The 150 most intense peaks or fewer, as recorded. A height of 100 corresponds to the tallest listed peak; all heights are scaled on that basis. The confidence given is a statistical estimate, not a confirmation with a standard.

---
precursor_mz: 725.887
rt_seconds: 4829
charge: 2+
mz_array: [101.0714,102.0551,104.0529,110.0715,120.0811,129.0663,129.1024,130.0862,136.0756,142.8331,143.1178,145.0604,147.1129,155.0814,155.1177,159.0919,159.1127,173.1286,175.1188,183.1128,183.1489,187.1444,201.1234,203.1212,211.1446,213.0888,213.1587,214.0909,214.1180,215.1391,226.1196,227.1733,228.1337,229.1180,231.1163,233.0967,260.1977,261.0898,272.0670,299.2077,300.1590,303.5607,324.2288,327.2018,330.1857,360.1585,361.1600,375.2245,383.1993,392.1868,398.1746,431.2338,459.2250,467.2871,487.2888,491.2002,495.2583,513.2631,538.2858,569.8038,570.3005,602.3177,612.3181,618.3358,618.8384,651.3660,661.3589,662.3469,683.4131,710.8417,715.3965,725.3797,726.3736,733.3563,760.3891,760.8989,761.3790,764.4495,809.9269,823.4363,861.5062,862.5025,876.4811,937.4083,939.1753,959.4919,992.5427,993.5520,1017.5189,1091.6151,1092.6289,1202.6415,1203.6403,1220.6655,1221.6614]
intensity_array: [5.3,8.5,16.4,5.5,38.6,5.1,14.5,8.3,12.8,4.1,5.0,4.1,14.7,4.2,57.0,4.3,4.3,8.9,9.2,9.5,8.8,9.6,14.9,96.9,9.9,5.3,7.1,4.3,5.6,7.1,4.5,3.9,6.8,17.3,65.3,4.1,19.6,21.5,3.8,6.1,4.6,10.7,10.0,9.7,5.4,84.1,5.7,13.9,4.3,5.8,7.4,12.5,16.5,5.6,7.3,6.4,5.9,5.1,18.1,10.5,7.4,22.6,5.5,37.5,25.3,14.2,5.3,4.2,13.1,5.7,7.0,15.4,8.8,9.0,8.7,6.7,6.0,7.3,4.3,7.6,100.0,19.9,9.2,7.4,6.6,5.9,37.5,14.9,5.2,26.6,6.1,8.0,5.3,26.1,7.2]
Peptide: VMEVMPLLYDLK
Match probability: 99%
Modifications: none
Calculated monoisotopic mass: 1449.7611 Da
Intensity explained: 61%
Bond coverage: 10 of 11
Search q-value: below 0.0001
Measured neutral mass: 1449.759 Da
Ion assignments:
| m/z | ion |
|---|---|
| 147.1129 | y(1) |
| 260.1977 | y(2) |
| 375.2245 | y(3) |
| 538.2858 | y(4) |
| 651.3660 | y(5) |
| 764.4495 | y(6) |
| 861.5062 | y(7) |
| 992.5427 | y(8) |
| 1091.6151 | y(9) |
| 1220.6655 | y(10) |
| 231.1163 | b(2) |
| 360.1585 | b(3) |
| 459.2250 | b(4) |
| 129.1024 | y(1)-H2O |
| 130.0862 | y(1)-NH3 |
| 1202.6415 | y(10)-H2O |
| 602.3177 | y(10)-NH3^2 |
| 203.1212 | a(2) |
| 431.2338 | a(4) |
| 183.1489 | internal PL-CO |
| 201.1234 | internal EV-CO |
| 211.1446 | internal PL |
| 227.1733 | internal LL |
| 229.1180 | internal EV |
| 233.0967 | internal ME-CO |
| 261.0898 | internal ME |
| 324.2288 | internal PLL |
| 487.2888 | internal PLLY |
| 491.2002 | internal MEVM |
| 715.3965 | internal PLLYDL |
| 102.0551 | imm E |
| 104.0529 | imm M |
| 136.0756 | imm Y |
| 361.1600 | b(3)+i |
| 862.5025 | y(7)+i |
| 993.5520 | y(8)+i |
| 1203.6403 | y(10)-H2O+i |
| 1221.6614 | y(10)+i |

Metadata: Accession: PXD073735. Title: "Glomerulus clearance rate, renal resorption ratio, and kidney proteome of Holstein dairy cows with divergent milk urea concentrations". The material is from Bos taurus. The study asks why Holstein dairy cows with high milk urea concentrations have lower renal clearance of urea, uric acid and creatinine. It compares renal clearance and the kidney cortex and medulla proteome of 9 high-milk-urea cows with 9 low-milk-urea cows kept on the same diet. Experimental condition: strain: German Holstein; material: kidney cortex and medulla; medium: total mixed ration, 15% crude protein. Digest: trypsin. Acquisition was done on Q Exactive HF.